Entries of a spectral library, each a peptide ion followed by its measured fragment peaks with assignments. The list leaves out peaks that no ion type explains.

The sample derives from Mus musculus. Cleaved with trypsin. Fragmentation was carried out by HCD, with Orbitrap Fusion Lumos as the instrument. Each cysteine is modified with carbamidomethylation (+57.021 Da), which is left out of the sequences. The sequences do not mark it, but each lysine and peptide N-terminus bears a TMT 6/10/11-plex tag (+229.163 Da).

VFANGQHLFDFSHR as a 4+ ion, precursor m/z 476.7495
110.071	26	H immonium
120.081	47	F immonium
156.593	8	y2++
158.092	5	y1-NH3
172.072	5	internal NG
175.119	43	y1
186.087	4	internal AN
200.109	6	y3++
207.113	3	internal FS-CO
223.155	18	internal HL-CO
225.098	12	internal SH
230.170	36	whole tag
235.107	4	internal FS
243.108	4	internal ANG
251.150	17	internal HL
263.102	2	internal FD
273.643	6	y4++
294.167	5	y2-H2O
295.151	10	y2-NH3
300.129	2	internal NGQ
301.243	34	a1
312.178	36	y2
323.146	9	internal GQH
329.238	100	b1
381.198	5	y3-H2O
382.183	9	y3-NH3
398.218	2	internal HLF
399.209	71	y3
436.230	3	internal GQHL
437.189	4	internal NGQH
448.312	14	a2
483.260	3	b7-H2O++
483.753	16	b7-NH3++
492.266	20	b7++
513.245	10	internal HLFD
519.349	8	a3
528.268	5	y4-H2O
529.250	5	y4-NH3
529.762	6	y8++
540.295	4	b8-NH3++
546.278	53	y4
547.344	43	b3
548.808	4	b8++
643.294	3	y5-H2O
644.275	4	y5-NH3
661.305	28	y5
661.386	13	b4
671.344	4	b10-NH3++
671.844	5	b10-NH3++ M+1
679.857	7	b10++
718.408	19	b5
790.362	6	y6-H2O
791.347	4	y6-NH3
808.373	48	y6
818.471	12	a6
829.440	25	b6-NH3
846.466	49	b6
903.446	3	y7-H2O
904.436	3	y7-NH3
921.457	34	y7
1058.515	9	y8
Chance of being right: 0.99

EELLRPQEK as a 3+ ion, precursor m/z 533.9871
226.118	8	internal PQ
230.170	87	whole tag
253.166	11	y2++
331.217	12	a1
355.161	4	internal PQE
357.205	8	y4-NH3++
359.213	22	b1
365.718	19	y4++
376.275	42	y1
435.255	7	y5-NH3++
435.766	26	b5++
443.768	4	y5++
460.259	9	a2
487.307	4	y2-H2O
488.255	60	b2
500.311	5	y6++
505.318	33	y2
528.316	4	prec-NH3+++
548.321	3	b7++
556.853	19	y7++
573.344	11	a3
601.339	74	b3
612.841	5	b8++
616.350	13	y3-NH3
621.374	24	y8++
633.376	17	y3
712.415	3	y4-H2O
713.402	28	y4-NH3
714.418	27	b4
730.429	100	y4
853.498	36	b5-NH3
869.504	12	y5-NH3
870.518	7	b5
Chance of being right: 0.99

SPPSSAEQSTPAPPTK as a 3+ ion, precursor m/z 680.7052
141.102	3	internal PA-CO
159.076	2	internal SA
169.097	8	internal PA
195.113	3	internal PP
199.108	4	internal TP
201.087	4	internal AE
230.170	55	whole tag
240.097	7	internal EQ-H2O
258.108	4	internal EQ
282.144	3	internal PPS
287.691	16	y3++
288.118	4	internal SAE
289.207	3	a1
317.202	14	b1
336.218	59	y4++
376.275	20	y1
414.256	2	b2
440.213	5	internal PPSSA
459.312	3	y2-H2O
477.322	17	y2
569.256	7	internal PPSSAE
574.376	51	y3
580.327	3	b4-H2O
598.340	14	b4
657.375	4	a5
667.361	18	b5-H2O
671.428	100	y4
685.371	28	b5
728.414	7	a6
742.464	6	y5
756.408	28	b6
839.518	22	y6
857.457	8	a7
885.450	37	b7
1013.508	9	b8
1082.527	3	b9-H2O
1083.536	4	b9-H2O M+1
1100.539	3	b9
1101.545	3	b9 M+1
1183.582	3	b10-H2O
1201.580	3	b10
1202.590	4	b10 M+1
Chance of being right: 0.99

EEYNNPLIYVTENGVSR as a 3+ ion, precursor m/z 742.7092
136.076	9	Y immonium
158.092	2	y1-NH3
173.128	4	internal VT-CO
175.119	8	y1
183.149	7	internal PL-CO
201.123	3	internal VT
203.102	1	internal TE-CO
211.144	5	internal PL
212.102	1	internal NP
229.093	2	internal NN
230.170	9	whole tag
231.097	3	internal TE
235.144	4	internal YV-CO
245.124	5	y2-NH3
249.159	3	internal IY-CO
262.150	3	y2
263.139	4	internal YV
271.139	2	internal NGV
277.154	3	internal IY
278.113	2	internal YN
359.212	6	b1
400.181	1	internal ENGV
402.161	1	internal TENG
418.240	20	y4
460.260	3	a2
488.255	23	b2
515.256	4	y5-NH3
532.283	10	y5
623.322	3	a3
633.309	2	b3-H2O
651.318	16	b3
661.325	5	y6
737.367	4	a4
745.344	2	y7-NH3
747.350	2	b4-H2O
762.373	19	y7
765.360	42	b4
851.409	14	a5
861.438	9	y8
862.376	6	b5-NH3
879.403	100	b5
976.455	5	b6
1006.497	2	y9-H2O
1007.487	2	y9-NH3
1024.504	25	y9
1061.544	4	a7
1072.516	3	b7-NH3
1089.540	10	b7
1120.569	2	y10-NH3
1137.588	13	y10
1138.588	14	y10 M+1
1202.624	2	b8
1250.671	1	y11
1251.672	2	y11 M+1
Chance of being right: 0.99